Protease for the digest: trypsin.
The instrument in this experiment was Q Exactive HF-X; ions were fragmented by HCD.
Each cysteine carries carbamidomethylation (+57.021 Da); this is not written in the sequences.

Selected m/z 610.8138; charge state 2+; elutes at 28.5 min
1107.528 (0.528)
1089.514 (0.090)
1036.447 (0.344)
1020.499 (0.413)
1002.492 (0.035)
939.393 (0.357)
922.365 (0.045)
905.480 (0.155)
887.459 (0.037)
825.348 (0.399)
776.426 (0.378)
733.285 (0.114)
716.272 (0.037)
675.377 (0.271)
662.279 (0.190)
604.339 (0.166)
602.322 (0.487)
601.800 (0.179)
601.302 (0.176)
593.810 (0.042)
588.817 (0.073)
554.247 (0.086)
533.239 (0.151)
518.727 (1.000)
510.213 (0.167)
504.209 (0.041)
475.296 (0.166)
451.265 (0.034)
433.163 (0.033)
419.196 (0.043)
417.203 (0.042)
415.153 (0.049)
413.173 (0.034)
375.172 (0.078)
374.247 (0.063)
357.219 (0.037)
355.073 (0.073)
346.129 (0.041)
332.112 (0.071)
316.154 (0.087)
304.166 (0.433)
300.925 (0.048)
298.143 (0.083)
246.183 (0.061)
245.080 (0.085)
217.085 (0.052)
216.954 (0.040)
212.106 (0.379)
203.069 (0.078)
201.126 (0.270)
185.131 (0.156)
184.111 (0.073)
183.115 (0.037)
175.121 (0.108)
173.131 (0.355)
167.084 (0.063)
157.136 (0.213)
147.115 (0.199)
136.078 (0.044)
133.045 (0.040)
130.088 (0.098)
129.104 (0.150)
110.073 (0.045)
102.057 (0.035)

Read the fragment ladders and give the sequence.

The precursor appears at m/z 610.8138 with charge 2+; its neutral mass is 1219.613 Da.

Here is the y series, read from the C-terminus and starting from water plus a proton (19.018):
y1 147.115: +128.097 = K
y2 246.183: +99.068 = V
y3 374.247: +128.064 = Q
y4 475.296: +101.049 = T
y5 604.339: +129.043 = E
y6 675.377: +71.038 = A
y7 776.426: +101.049 = T
y9 1020.499: +244.073 = possibly D + E, or M(+15.99) + P
y10 1107.528: +87.029 = S
Gap between the last y ion and the whole peptide (MH+): 113.09 = L/I

Series: b; read from: N-terminus; start: a proton (1.007):
b2 201.126: +200.119 = possibly L/I + S, or T + V
b3 316.154: +115.028 = D

Across the two ladders, b 316.154 to the complement of y 776.426: 129.05 = E

The spectrum is assigned to ISDETAETQVK, calculated mass 1219.593 Da. Note that the steps do not separate L from I.

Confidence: 0.99
Ions assigned: 147.115 [y1], 246.183 [y2], 374.247 [y3], 475.296 [y4], 604.339 [y5], 675.377 [y6], 776.426 [y7], 1020.499 [y9], 1107.528 [y10], 201.126 [b2], 316.154 [b3], 129.104 [y1-H2O], 130.088 [y1-NH3], 357.219 [y3-NH3], 887.459 [y8-H2O], 1002.492 [y9-H2O], 1089.514 [y10-H2O], 183.115 [b2-H2O], 298.143 [b3-H2O], 173.131 [a2], 332.112 [int(SDE)], 346.129 [int(DET)], 433.163 [int(SDET)], 102.057 [imm E]
Probable co-eluting peptide: IAPNYENDER [z=2] - 175.121 [y1], 185.131 [b2], 304.166 [y2], 419.196 [y3], 533.239 [y4], 662.279 [y5], 825.348 [y6], 939.393 [y7], 1036.447 [y8]